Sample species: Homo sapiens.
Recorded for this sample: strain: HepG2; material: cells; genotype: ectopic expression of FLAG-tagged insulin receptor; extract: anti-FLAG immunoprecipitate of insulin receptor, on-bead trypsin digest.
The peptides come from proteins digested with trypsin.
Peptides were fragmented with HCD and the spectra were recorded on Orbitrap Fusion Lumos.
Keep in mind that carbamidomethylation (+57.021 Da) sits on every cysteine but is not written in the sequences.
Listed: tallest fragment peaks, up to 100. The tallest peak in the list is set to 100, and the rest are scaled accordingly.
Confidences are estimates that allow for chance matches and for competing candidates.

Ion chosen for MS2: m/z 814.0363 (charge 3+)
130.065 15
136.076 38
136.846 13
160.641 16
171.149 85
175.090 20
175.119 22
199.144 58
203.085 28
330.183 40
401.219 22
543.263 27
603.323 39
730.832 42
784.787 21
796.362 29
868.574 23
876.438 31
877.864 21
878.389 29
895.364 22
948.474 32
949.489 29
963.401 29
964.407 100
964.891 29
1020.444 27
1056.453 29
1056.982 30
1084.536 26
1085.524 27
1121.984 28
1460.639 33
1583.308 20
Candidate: no reliable match
Precursor neutral mass: 2439.087 Da